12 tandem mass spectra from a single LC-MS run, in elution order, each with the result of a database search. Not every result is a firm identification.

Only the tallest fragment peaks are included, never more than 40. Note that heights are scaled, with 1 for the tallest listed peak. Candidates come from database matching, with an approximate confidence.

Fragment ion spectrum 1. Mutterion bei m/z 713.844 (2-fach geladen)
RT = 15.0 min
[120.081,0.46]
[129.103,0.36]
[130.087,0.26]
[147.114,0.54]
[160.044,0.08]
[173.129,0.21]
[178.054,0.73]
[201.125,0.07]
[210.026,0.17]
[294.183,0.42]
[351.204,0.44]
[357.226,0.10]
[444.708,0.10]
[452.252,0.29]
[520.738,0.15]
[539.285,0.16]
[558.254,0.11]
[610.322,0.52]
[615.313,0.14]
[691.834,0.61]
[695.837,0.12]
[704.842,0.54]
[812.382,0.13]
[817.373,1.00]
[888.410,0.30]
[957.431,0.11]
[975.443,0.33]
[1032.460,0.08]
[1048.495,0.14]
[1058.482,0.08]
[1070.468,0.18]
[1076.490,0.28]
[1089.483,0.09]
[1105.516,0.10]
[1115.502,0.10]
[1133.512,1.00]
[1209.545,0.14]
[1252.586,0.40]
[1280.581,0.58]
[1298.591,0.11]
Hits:
1. TVREESDASTGFK: 99%
Molecular formula: C59H95N17O24; Calculated mass: 1425.6736 Da; Measured neutral mass: 1425.673 Da; Residues the ladder does not order: T1-V2, S6-D7
Peak identities: immonium F (120.081); y1-18 (129.103); y1-17 (130.087); y1 (147.114); a2 (173.129); b2 (201.125); y2 (294.183); y3 (351.204); b3 (357.226); b8^2 (444.708); y4 (452.252); y5 (539.285); b11-18^2 (558.254); y6 (610.322); b5 (615.313); p-18^2 (704.842); y8 (812.382); b7 (817.373); b8 (888.410); b9-18 (957.431); b9 (975.443); a10 (1048.495); b10-18 (1058.482); y10 (1070.468); b10 (1076.490); a11 (1105.516); b11-18 (1115.502); b11 (1133.512); y11-17 (1209.545); a12 (1252.586); b12 (1280.581)

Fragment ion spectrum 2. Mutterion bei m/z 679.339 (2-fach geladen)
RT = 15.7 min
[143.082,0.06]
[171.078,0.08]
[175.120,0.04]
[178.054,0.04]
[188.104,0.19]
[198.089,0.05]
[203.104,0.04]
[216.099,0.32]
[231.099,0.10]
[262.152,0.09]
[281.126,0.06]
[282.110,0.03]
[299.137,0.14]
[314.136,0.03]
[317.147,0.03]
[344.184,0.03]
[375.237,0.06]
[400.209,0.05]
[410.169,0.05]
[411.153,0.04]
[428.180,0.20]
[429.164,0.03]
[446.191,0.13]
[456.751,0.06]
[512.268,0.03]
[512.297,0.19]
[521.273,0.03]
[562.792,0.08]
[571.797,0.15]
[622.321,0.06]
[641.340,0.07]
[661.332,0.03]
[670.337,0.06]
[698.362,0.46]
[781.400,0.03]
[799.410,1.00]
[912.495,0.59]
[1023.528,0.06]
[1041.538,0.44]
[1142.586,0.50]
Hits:
1. NTTEITGEHLSR: 99%
Molecular formula: C55H92N18O22; Calculated mass: 1356.6634 Da; Measured neutral mass: 1356.663 Da; Residues the ladder does not order: none
Peak identities: y1 (175.120); a2 (188.104); b2-18 (198.089); internal TT (203.104); b2 (216.099); internal TE (231.099); y2 (262.152); b3-18 (299.137); b3 (317.147); internal TEI (344.184); y3 (375.237); y7^2 (400.209); b4-18 (428.180); b4-17 (429.164); b4 (446.191); y8^2 (456.751); y9-18^2 (512.268); y4 (512.297); y9^2 (521.273); y10-18^2 (562.792); y10^2 (571.797); y11^2 (622.321); y5 (641.340); p-18^2 (670.337); y6 (698.362); y7-18 (781.400); y7 (799.410); y8 (912.495); y9-18 (1023.528); y9 (1041.538); y10 (1142.586)

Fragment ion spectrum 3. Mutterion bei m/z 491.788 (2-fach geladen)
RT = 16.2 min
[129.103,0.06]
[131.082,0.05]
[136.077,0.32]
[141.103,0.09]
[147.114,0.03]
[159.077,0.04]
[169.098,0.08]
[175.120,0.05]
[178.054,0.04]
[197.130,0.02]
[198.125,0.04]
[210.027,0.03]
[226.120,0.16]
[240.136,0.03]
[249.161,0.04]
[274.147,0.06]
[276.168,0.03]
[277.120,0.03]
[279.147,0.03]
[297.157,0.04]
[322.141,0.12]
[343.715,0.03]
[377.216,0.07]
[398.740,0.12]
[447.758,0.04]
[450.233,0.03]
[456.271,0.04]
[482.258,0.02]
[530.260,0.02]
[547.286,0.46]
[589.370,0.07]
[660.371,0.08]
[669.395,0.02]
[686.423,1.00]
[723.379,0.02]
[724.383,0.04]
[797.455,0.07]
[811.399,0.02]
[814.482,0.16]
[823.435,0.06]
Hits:
1. APQPVLTTR: 99%
Molecular formula: C43H75N13O13; Calculated mass: 981.5607 Da; Measured neutral mass: 981.561 Da; Residues the ladder does not order: V5-L6
Peak identities: a2 (141.103); b2 (169.098); y1 (175.120); internal PV (197.130); internal PQ-28 (198.125); internal PQ (226.120); y2 (276.168); b3-18 (279.147); b3 (297.157); y6^2 (343.715); y3 (377.216); y7-18^2 (398.740); y8-17^2 (447.758); y8^2 (456.271); y5 (589.370); y6-17 (669.395); y6 (686.423); y7-17 (797.455); y7 (814.482)

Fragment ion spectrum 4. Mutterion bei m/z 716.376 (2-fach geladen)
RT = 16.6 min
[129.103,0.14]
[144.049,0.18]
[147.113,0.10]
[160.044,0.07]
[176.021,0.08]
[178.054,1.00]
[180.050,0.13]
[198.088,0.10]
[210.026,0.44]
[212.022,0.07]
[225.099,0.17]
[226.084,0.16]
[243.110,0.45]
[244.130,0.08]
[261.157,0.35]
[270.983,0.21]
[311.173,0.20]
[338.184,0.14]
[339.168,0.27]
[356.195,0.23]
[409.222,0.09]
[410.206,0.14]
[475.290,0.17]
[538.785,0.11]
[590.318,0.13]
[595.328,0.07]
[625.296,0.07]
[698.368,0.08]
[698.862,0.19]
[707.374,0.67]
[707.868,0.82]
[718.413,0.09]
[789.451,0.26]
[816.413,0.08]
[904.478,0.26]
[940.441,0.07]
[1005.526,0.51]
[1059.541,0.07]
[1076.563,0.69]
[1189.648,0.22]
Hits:
1. QNIATDAKDTINK: 99%
Molecular formula: C59H102N18O23; Calculated mass: 1430.7365 Da; Measured neutral mass: 1430.737 Da; Residues the ladder does not order: Q1-N2, T10-I11
Peak identities: y1-18 (129.103); y1 (147.113); b2-18 (225.099); b2-17 (226.084); b2 (243.110); y2-17 (244.130); y2 (261.157); b3-18 (338.184); b3-17 (339.168); b3 (356.195); b4-18 (409.222); b4-17 (410.206); y4 (475.290); y10^2 (538.785); y5 (590.318); y11^2 (595.328); b6-18 (625.296); p-18^2 (707.374); p-17^2 (707.868); y6 (718.413); y7 (789.451); y8 (904.478); b9-17 (940.441); y9 (1005.526); y10-17 (1059.541); y10 (1076.563); y11 (1189.648)

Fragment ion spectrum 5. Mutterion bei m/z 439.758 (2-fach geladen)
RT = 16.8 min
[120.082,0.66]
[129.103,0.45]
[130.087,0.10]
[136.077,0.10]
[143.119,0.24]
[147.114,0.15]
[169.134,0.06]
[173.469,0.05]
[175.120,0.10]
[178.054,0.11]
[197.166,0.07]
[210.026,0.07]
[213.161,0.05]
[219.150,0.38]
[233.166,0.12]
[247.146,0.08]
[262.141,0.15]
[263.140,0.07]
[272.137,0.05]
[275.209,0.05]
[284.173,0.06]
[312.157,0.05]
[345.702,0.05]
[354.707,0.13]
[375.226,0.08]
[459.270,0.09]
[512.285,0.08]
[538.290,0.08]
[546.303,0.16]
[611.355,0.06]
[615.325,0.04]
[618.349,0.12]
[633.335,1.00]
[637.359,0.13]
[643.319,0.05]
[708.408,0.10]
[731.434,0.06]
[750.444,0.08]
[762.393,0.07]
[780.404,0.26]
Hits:
1. GIPVDIHK: 98%
Molecular formula: C40H67N11O11; Calculated mass: 877.5022 Da; Measured neutral mass: 877.501 Da; Residues the ladder does not order: G1-I2, D5-I6
Peak identities: y1-18 (129.103); y1-17 (130.087); a2 (143.119); y1 (147.114); y2 (284.173); y6-18^2 (345.702); y6^2 (354.707); y4 (512.285); y5 (611.355); y6 (708.408)

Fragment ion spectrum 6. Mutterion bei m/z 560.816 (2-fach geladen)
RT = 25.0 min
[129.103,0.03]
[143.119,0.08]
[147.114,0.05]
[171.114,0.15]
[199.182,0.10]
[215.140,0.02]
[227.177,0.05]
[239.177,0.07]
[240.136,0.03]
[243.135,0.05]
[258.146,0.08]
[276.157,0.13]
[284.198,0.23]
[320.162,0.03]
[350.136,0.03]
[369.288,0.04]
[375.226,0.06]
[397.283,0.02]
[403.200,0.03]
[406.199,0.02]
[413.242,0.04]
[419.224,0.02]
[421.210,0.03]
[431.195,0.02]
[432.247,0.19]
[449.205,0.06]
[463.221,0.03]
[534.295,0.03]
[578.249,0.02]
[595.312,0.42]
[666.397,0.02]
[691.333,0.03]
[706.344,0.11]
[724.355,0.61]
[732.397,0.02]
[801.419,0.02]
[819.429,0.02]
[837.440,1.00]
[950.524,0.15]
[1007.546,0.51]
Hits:
1. LGILEYGVEK: 99%
Molecular formula: C52H85N11O16; Calculated mass: 1119.6176 Da; Measured neutral mass: 1119.617 Da; Residues the ladder does not order: none
Peak identities: y1-18 (129.103); a2 (143.119); y1 (147.114); b2 (171.114); internal IL-28 (199.182); internal LE-28 (215.140); internal IL (227.177); internal LE (243.135); y2-18 (258.146); y2 (276.157); b3 (284.198); internal YGV (320.162); internal EYG (350.136); a4 (369.288); y3 (375.226); b4 (397.283); internal LEY (406.199); internal GILE (413.242); y7^2 (419.224); y4 (432.247); internal EYGV (449.205); internal LEYG (463.221); y5 (595.312); y6-18 (706.344); y6 (724.355); y7-18 (819.429); y7 (837.440); y8 (950.524); y9 (1007.546)

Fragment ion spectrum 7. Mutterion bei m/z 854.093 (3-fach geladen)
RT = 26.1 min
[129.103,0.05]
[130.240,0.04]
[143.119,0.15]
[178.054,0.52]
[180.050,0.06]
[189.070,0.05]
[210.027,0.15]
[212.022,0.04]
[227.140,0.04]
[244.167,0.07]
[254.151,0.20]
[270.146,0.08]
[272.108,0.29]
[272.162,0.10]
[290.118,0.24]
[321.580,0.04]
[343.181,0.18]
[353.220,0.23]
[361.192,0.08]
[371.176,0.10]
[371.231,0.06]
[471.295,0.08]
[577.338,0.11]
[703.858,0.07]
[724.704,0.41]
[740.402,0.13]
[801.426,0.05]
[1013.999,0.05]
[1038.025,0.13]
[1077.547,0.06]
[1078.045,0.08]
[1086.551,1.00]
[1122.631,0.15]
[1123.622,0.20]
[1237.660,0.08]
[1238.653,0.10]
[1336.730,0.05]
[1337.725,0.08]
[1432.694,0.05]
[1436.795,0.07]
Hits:
1. MGTVPPSNLEYTSSLKDYPYGIK: 90%
Molecular formula: C116H178N26O37S; Calculated mass: 2559.2567 Da; Measured neutral mass: 2559.257 Da; Residues the ladder does not order: M1-G2, P6-D17, P19-K23
Peak identities: y1-18 (129.103); b2 (189.070); b3-18 (272.108); b3 (290.118); b4-18 (371.176); y5 (577.338); y6 (740.402); y18^2 (1038.025); y19-18^2 (1077.547); y19-17^2 (1078.045); y19^2 (1086.551)

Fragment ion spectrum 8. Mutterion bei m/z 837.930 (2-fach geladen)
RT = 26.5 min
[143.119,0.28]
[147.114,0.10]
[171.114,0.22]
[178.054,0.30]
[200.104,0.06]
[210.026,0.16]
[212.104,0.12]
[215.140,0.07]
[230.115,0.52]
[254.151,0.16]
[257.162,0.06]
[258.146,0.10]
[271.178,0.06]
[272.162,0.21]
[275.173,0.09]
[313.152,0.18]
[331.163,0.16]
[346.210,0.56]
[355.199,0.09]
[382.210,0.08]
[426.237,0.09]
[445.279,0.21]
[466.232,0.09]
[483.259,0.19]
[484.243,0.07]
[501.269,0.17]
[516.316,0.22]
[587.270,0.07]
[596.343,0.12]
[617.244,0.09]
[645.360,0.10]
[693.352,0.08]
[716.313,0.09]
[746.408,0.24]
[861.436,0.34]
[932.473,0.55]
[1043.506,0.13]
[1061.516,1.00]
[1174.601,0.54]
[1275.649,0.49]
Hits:
1. GITQTIEADTEAVAQK: 99%
Molecular formula: C70H119N19O28; Calculated mass: 1673.8472 Da; Measured neutral mass: 1673.845 Da; Residues the ladder does not order: G1-I2
Peak identities: a2 (143.119); y1 (147.114); b2 (171.114); internal AQ (200.104); internal TQ-18 (212.104); internal IT (215.140); internal TQ (230.115); b3-18 (254.151); y2-18 (257.162); y2-17 (258.146); b3 (272.162); y2 (275.173); internal TQT-18 (313.152); internal TQT (331.163); y3 (346.210); b4-18 (382.210); y4 (445.279); b5-18 (483.259); b5-17 (484.243); b5 (501.269); y5 (516.316); b6-18 (596.343); y6 (645.360); y13-18^2 (693.352); y7 (746.408); y8 (861.436); y9 (932.473); y10-18 (1043.506); y10 (1061.516); y11 (1174.601); y12 (1275.649)

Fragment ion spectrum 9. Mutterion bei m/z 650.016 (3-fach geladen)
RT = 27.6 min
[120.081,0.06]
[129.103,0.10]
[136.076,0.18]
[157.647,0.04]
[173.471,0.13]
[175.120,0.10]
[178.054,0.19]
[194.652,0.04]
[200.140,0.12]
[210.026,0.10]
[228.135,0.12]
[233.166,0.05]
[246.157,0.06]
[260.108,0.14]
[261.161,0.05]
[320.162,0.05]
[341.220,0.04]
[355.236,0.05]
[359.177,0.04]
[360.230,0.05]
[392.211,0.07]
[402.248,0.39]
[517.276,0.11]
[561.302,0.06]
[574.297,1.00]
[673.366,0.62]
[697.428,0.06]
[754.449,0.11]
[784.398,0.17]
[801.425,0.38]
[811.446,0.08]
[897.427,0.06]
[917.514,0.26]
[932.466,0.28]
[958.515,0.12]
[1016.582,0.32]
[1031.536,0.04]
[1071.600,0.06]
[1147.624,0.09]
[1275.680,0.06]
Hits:
1. LKLENVGYVMQVGDGVAR: 99%
Molecular formula: C85H142N24O26S; Calculated mass: 1947.0248 Da; Measured neutral mass: 1947.026 Da; Residues the ladder does not order: L1-V6, G15-V16
Peak identities: immonium Y (136.076); y1 (175.120); internal QV-28 (200.140); internal QV (228.135); y2 (246.157); internal MQ (260.108); internal VGY (320.162); internal VMQ (359.177); y8-18^2 (392.211); y4 (402.248); y5 (517.276); y6 (574.297); y7 (673.366); b6 (697.428); b7 (754.449); y8-17 (784.398); y8 (801.425); b8 (917.514); y9 (932.466); b9 (1016.582); y10 (1031.536); b10 (1147.624); b11 (1275.680)

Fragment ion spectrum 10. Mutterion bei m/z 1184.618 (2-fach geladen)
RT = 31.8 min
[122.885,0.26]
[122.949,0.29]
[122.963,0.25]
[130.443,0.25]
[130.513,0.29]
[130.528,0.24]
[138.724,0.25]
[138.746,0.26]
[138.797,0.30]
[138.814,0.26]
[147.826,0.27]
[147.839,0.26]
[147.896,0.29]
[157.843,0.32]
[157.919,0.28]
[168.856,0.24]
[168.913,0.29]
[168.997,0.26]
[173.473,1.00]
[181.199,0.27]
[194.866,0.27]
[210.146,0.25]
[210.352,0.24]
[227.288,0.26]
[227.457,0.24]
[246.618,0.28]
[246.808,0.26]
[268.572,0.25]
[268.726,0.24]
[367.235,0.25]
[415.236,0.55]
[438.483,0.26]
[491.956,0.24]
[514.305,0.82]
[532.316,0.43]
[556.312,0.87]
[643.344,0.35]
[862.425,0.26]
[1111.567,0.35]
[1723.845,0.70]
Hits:
1. ALFTVLPGIDETPEEISPPNTK: 60%
2. other: 40%
Measured neutral mass: 2367.221 Da
Peak identities: internal VLPG (367.235); b4-18 (415.236); b5-18 (514.305); b5 (532.316); y5 (556.312); y6 (643.344); y16^2 (862.425); y10 (1111.567); y16 (1723.845)

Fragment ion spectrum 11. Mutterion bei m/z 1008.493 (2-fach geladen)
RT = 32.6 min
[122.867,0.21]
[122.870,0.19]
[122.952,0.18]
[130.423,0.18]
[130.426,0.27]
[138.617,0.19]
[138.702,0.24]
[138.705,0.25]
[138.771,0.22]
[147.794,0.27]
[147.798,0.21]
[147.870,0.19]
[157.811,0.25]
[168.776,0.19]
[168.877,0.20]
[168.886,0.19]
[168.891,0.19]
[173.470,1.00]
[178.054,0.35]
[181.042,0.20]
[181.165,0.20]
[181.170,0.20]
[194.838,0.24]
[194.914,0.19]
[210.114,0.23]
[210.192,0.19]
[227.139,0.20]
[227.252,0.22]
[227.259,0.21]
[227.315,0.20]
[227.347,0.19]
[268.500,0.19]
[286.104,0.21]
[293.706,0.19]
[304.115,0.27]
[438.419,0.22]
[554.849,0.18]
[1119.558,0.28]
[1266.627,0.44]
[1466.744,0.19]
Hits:
1. SSEVFSLFDSSEQEALLK: 60%
2. other: 40%
Measured neutral mass: 2014.971 Da
Peak identities: b3-18 (286.104); b3 (304.115); y10 (1119.558); y11 (1266.627); y13 (1466.744)

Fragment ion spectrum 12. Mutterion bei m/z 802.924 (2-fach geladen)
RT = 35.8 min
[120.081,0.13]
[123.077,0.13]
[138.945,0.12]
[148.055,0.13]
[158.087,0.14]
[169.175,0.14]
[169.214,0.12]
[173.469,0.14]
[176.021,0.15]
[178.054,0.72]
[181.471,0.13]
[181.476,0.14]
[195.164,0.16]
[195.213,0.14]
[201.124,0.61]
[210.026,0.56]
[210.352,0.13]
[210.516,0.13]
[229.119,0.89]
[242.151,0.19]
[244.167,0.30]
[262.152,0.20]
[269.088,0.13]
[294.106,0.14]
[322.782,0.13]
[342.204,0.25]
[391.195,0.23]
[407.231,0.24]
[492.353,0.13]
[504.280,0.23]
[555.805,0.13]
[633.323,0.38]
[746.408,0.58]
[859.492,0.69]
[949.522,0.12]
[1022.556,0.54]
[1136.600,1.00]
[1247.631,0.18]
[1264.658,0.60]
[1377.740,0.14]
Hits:
1. DLLENALNMAIYPK: 90%
Molecular formula: C72H117N17O22S; Calculated mass: 1603.8280 Da; Measured neutral mass: 1603.833 Da; Residues the ladder does not order: D1-L2, E4-A6, L7-I11, P13-K14
Peak identities: a2 (201.124); b2 (229.119); y2 (244.167); b3 (342.204); y3 (407.231); y8 (949.522)
Further peaks fit a co-eluting peptide: DLLQNYLLEIESR (2+), giving y2 (262.152); y3 (391.195); y4 (504.280); y5 (633.323); y6 (746.408); y7 (859.492); y8 (1022.556); y9 (1136.600); y10 (1264.658); y11 (1377.740)

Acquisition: Sample source (organism): Candidatus Kuenenia stuttgartensis. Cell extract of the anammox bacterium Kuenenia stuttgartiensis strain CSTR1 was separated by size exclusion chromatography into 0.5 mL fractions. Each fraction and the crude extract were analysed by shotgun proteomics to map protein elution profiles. Sample conditions: run type: fraction series; strain: CSTR1; material: cell extract; extract: size exclusion fraction F4 (0.5 mL); fraction: F4. Enzyme used for proteolysis: trypsin. The spectra come from Orbitrap Fusion, and fragmentation was by HCD.